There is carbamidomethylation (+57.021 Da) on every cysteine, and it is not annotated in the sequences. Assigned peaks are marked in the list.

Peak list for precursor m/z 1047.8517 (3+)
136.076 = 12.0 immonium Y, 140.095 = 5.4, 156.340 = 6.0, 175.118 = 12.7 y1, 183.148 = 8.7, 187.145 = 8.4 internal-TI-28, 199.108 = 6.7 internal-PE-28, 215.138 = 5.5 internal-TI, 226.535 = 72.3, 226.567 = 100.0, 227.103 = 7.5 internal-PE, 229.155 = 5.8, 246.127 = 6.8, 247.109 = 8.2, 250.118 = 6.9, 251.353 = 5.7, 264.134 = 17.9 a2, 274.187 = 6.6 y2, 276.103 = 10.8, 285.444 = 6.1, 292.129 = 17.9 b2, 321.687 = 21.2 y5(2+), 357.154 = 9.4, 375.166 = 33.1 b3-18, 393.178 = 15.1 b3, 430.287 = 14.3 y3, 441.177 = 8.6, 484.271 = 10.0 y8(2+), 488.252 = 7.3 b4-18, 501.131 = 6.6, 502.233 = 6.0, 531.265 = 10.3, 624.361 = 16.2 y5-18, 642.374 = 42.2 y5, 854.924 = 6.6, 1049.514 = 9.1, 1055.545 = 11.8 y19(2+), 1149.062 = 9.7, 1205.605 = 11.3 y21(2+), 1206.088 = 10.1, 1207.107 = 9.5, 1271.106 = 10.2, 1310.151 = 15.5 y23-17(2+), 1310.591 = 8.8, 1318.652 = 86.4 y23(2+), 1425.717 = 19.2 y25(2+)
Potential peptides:
1. QYTIPENWSNMSNPAQVTIPIDPDRVR - 0.90
Mods: none; Intensity explained: 53%; Bond coverage: 10 of 26; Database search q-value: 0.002; Protein: GLUG motif-containing protein (Ferpe_1998, H9UEV3); Specificity: one end was not made by the enzyme

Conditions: This one is from Fervidobacterium pennivorans DSM 9078. Conditions of this sample: strain: DSM 9078; genome: CP003260. Digestion: trypsin. Instrument | Orbitrap Exploris 480.